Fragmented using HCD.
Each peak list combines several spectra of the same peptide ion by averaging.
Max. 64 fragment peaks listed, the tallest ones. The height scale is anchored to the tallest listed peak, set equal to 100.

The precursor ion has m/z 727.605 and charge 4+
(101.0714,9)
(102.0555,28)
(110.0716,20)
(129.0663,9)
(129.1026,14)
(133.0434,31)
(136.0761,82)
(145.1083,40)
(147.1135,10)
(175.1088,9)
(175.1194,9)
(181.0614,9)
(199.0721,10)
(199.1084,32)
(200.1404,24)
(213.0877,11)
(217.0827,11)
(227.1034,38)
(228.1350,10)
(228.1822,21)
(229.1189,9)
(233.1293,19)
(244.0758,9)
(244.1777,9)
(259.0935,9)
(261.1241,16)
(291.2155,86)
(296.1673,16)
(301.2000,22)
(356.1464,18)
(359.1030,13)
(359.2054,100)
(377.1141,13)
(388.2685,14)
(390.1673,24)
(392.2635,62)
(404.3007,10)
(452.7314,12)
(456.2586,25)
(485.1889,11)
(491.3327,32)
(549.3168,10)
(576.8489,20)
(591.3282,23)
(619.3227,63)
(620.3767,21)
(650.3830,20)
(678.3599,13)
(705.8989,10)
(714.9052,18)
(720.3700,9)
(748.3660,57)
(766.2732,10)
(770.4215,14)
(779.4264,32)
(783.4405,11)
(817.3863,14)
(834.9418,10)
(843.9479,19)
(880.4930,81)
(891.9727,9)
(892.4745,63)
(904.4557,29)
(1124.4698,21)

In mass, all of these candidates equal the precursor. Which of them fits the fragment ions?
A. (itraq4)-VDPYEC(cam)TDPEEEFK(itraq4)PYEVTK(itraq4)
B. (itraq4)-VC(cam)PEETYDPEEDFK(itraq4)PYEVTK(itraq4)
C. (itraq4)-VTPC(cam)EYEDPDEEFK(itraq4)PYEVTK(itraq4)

Answer: A
Matched fragment ions of the b and y series: 18 for A, 9 for B and 11 for C.

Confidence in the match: 99%
Annotation: y1+ at 291.22, y2+ at 392.26, y3+ at 491.33, y4+ at 620.38, y5+ at 783.44, y6+ at 880.49, y7++ at 576.85, y8++ at 650.38, y9++ at 714.91, y10++ at 779.43, y11++ at 843.95, y12++ at 892.47, b1+ at 244.18, b2+ at 359.21, b3+ at 456.26, b4+ at 619.32, b5+ at 748.37, b8+ at 1124.47, y9-H2O++ at 705.90, y10-H2O++ at 770.42, y11-H2O++ at 834.94, a4+ at 591.33, a5+ at 720.37, int(TD-H2O) at 199.07, int(PE-CO) at 199.11, int(DP) at 213.09, int(TD) at 217.08, int(PE) at 227.10, int(EV) at 229.12, int(PY-CO) at 233.13, int(EE) at 259.09, int(PY) at 261.12, int(PEE) at 356.15, int(C(cam)TD-H2O) at 359.10, int(C(cam)TD) at 377.11, int(PYE) at 390.17, int(PEEE) at 485.19, int(EFK(itraq4)) at 549.32, int(EEFK(itraq4)) at 678.36, int(PYEC(cam)TD) at 766.27, int(PEEEFK(itraq4)) at 904.46, immonium E at 102.06, immonium C(cam) at 133.04, immonium Y at 136.08, cleaved tag at 145.11